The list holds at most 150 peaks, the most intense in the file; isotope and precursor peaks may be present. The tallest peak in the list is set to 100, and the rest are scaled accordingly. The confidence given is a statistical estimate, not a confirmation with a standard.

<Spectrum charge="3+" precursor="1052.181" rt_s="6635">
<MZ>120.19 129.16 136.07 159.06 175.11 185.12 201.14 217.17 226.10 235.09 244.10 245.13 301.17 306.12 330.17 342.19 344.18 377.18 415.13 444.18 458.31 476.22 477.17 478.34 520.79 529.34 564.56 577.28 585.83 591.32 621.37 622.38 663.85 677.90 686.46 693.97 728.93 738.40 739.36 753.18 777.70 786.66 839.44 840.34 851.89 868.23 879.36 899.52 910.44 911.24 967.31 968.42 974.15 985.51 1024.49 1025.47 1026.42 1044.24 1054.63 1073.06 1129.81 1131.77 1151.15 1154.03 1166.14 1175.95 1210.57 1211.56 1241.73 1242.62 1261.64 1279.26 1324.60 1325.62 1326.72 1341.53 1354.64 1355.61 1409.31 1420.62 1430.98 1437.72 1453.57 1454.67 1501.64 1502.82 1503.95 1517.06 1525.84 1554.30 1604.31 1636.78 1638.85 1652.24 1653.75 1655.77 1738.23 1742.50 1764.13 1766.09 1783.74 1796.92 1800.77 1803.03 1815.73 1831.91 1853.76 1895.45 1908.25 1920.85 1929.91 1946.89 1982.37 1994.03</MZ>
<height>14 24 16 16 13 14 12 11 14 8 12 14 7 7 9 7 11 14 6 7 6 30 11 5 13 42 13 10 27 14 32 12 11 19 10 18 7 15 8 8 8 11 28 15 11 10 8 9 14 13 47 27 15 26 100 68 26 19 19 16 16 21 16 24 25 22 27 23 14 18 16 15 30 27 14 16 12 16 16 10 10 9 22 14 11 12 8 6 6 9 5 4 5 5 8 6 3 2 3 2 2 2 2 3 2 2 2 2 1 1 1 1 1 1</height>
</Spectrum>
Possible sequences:
* IAPFVSHNFNNLFSLENWGGATFDVAMR (confidence 99%)
Modifications: none | Bonds covered: 18 of 27 | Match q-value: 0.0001 | Order not fixed by the main ion series: I1-A2, P3-N10, S14-L15
What each peak is: y1 175.11, y2 306.12, y3 377.18, y4 476.22, y5 591.32, y6 738.40, y7 839.44, y8 910.44, y9 967.31, y10 1024.49, y11 1210.57, y12 1324.60, y13 1453.57, y15 1653.75, y16 1800.77, b2 185.12, b10^2+ 564.56, b11 1241.73, b11^2+ 621.37, b12 1354.64, b12^2+ 677.90, b13 1501.64, b15^2+ 851.89, y4-18 458.31, y15-17 1636.78, y22-18^2+ 1261.64, a9 985.51, imm F 120.19, imm W 159.06, y4 isotope 477.17, y6 isotope 739.36, y7 isotope 840.34, y9 isotope 968.42, y10 isotope 1025.47, y11 isotope 1211.56, y12 isotope 1325.62, y13 isotope 1454.67, b13 isotope 1502.82

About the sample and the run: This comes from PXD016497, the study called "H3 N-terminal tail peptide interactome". Sample organism: Xenopus laevis. Recorded for this sample: material: egg extract; extract: biotinylated H3.3 N-terminal tail peptide pull-down, streptavidin beads. The digestion used trypsin. Run on Orbitrap Fusion, fragmented with HCD. Fragments were measured at unit resolution, so match them within 0.5 m/z.